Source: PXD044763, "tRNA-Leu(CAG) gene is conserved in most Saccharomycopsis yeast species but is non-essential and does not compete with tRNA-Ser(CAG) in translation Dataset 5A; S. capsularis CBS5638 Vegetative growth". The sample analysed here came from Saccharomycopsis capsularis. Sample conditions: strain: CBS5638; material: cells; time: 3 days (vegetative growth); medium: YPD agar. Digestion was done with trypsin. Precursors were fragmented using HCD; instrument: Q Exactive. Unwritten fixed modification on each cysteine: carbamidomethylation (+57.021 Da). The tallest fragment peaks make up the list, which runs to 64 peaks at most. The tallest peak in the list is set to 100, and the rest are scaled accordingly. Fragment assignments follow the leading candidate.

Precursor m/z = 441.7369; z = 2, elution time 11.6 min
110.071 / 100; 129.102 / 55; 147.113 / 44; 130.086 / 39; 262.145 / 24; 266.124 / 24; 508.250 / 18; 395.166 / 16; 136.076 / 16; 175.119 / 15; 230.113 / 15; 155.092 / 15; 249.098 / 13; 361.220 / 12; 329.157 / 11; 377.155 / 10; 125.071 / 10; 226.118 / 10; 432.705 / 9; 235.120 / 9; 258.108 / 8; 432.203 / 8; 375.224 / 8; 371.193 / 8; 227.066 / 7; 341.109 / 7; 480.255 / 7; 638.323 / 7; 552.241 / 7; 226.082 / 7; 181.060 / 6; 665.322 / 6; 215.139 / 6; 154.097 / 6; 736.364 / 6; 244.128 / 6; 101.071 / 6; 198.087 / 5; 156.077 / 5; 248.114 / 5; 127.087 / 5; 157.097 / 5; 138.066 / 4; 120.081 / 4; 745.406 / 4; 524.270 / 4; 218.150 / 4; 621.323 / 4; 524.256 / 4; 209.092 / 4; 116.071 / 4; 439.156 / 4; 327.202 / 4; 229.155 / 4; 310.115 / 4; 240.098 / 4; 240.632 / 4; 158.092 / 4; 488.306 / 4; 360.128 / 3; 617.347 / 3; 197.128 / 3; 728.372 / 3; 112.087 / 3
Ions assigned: no ion series assigned
Proposed peptide: none found